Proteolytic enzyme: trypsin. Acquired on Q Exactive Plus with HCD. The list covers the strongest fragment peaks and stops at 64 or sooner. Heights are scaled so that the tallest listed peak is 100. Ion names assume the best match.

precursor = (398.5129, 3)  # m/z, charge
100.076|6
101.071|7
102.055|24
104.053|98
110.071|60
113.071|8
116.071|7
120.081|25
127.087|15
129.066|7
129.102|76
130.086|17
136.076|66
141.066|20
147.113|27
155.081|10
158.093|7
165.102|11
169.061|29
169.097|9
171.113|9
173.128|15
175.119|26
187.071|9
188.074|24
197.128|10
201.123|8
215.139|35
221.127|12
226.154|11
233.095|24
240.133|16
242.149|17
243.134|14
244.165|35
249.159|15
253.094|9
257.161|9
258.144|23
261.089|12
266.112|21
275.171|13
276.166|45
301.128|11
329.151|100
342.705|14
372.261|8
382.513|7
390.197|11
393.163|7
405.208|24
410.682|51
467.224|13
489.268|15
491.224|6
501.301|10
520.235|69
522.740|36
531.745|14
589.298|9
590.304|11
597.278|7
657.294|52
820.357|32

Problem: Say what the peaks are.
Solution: [(329.15, "y_5++"), (104.05, "M immonium"), (520.24, "y_4"), (136.08, "Y immonium"), (110.07, "H immonium"), (657.29, "y_5"), (410.68, "y_6++"), (276.17, "y_2"), (522.74, "y_8-H2O++"), (215.14, "int. EL-CO"), (820.36, "y_6"), (175.12, "y_1"), (233.10, "a_2"), (405.21, "y_3"), (102.06, "E immonium"), (243.13, "int. EL"), (531.75, "y_8++"), (467.22, "y_7++"), (261.09, "b_2"), (301.13, "int. YH"), (253.09, "int. HD"), (158.09, "y_1-NH3")]

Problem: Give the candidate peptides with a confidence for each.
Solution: MELYHDETR
Reliability: confident
Close rivals: nothing close

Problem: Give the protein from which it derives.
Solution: leucine--tRNA ligase (AXG93_2423s1010, A0A176VR86), residues 578 to 586 (not unique: other genes encoding it, 1).

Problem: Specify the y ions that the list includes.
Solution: y1, y2, y3, y4, y5, y6, y7 and y8.

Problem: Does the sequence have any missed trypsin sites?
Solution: No site was missed.

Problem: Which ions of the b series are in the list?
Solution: b2.